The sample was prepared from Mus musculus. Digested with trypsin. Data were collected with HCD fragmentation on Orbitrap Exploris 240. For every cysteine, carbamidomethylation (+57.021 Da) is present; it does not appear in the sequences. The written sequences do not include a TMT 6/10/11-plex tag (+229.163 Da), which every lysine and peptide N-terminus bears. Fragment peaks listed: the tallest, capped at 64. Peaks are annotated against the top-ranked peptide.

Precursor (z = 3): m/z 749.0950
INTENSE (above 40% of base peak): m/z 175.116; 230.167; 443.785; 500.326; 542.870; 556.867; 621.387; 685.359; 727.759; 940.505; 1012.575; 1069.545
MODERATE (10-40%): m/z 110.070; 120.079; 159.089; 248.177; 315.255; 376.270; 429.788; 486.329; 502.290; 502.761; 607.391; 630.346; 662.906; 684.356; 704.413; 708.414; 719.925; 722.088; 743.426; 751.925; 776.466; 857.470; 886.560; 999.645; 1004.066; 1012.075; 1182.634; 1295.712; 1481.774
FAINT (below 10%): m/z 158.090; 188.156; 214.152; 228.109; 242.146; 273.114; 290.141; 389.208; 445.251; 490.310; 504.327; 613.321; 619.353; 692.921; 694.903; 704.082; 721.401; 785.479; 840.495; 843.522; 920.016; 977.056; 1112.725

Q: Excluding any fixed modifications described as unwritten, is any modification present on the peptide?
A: Yes, oxidation on M8.

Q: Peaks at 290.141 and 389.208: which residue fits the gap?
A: Spacing 99.067 -> valine (V), residue mass 99.068.

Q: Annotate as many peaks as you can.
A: 175.12 -> y1+ +R | 290.14 -> y2+ +D | 389.21 -> y3+ +V | 502.29 -> y4+ +I | 630.35 -> y5+ +Q | 743.43 -> y6+ +L | 857.47 -> y7+ +N | 502.76 -> y8++ +M[+15.9949] | 886.56 -> b4+ | 443.79 -> b4++ | 999.65 -> b5+ +L | 500.33 -> b5++ | 1112.73 -> b6+ +I | 556.87 -> b6++ | 621.39 -> b7++ +E | 694.90 -> b8++ +M[+15.9949] | 751.93 -> b9++ +N | 158.09 -> y1-NH3+ | 273.11 -> y2-NH3+ | 613.32 -> y5-NH3+ | 940.51 -> y8-CH4SO+ | 1069.55 -> y9-CH4SO+ | 1182.63 -> y10-CH4SO+ | 1295.71 -> y11-CH4SO+ | 1481.77 -> y13-CH4SO+ | 315.26 -> a1+ | 727.76 -> parent-CH4SO+++ | 230.17 -> cleaved tag

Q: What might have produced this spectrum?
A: LKGELIEM[+15.9949]NLQIVDR, 0.99

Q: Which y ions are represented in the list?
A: y1, y2, y3, y4, y5, y6, y7 and y8.

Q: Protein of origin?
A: Ribosome quality control complex subunit NEMF (Nemf, Q8CCP0), residues 346 to 360.

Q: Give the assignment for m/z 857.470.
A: The peak at m/z 857.470 is assigned to y7+, which represents the last 7 residues (NLQIVDR), charge 1+.